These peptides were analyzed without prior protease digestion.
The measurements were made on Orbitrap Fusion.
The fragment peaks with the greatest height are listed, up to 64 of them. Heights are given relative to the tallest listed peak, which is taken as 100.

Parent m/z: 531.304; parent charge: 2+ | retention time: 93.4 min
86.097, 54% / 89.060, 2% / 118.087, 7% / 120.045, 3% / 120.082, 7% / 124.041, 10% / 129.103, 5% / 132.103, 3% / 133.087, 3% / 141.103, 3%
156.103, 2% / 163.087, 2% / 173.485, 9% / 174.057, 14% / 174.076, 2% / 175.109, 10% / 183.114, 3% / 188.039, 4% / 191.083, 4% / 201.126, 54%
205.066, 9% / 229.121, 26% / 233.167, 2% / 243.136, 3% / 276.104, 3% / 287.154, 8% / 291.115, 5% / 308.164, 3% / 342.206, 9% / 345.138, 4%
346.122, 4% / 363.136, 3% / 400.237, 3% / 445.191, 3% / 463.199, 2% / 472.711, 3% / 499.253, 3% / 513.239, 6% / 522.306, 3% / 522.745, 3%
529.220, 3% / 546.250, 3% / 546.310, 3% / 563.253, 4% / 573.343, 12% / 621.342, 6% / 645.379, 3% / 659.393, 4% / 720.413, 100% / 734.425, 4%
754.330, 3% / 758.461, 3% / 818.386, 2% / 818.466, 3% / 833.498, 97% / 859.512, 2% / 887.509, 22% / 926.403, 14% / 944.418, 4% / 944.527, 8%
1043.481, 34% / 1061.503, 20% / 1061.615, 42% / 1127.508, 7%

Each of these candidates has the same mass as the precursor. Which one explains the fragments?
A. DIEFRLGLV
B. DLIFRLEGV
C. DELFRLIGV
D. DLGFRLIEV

Option B: DLIFRLEGV.

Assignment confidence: confident, 99%
Explained peaks: 118.087 = y1, 175.109 = y2, 573.343 = y5, 720.413 = y6, 833.498 = y7, 229.121 = b2, 342.206 = b3, 645.379 = b5, 758.461 = b6, 887.509 = b7, 944.527 = b8, 201.126 = a2, 859.512 = a7, 522.306 = precursor-H2O++, 1061.615 = precursor, 243.136 = LE internal, 546.310 = FRLE internal, 86.097 = imm(L/I), 120.082 = imm(F)